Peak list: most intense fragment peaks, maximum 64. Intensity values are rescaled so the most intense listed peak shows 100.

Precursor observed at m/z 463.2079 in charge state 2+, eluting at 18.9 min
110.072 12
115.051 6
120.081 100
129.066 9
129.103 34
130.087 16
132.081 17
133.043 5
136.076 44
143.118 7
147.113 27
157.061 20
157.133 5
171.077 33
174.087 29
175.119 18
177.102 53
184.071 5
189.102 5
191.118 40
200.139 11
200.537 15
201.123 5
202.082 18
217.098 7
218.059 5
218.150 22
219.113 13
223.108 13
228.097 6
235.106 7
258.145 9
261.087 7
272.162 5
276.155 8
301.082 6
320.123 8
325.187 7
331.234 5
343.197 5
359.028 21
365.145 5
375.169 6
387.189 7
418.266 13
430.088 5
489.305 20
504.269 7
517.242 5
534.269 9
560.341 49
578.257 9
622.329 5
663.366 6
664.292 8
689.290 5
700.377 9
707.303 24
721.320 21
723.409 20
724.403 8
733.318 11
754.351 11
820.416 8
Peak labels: 120.081 [imm(F)]; 129.103 [y1-H2O]; 130.087 [y1-NH3]; 133.043 [imm(C(cam))]; 147.113 [y1]; 191.118 [a2]; 219.113 [b2]; 578.257 [y5]; 689.290 [y6-H2O]; 707.303 [y6]
Call: AFEDC[Carbamidomethyl]GVK
Confidence in the match: fairly high, 90%
Mods: carbamidomethylation on C5 | Molecular formula: C39H60N10O14S | Mass error: +0.1 ppm | Explained intensity: 29% | Source protein: Sterol carrier protein 2 (GEV33_005978, A0A8J6HNJ2) | Neutral mass: 924.401 Da | Stretches of unproven order: A1-F2, D4-V7
Another precursor seems to contribute: NSYAASIAK, 2+, precursor 462.74. Ions: 202.082 [b2]; 218.150 [y2]; 331.234 [y3]; 365.145 [b3]; 418.266 [y4]; 489.305 [y5]; 560.341 [y6]

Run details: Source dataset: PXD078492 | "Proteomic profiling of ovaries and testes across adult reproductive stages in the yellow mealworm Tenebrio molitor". The origin of the sample is Tenebrio molitor. Sample details: material: ovary; time: 1 days post-eclosion. Enzyme: trypsin. Mass spectrometer: Q Exactive HF. Fragmentation method: HCD.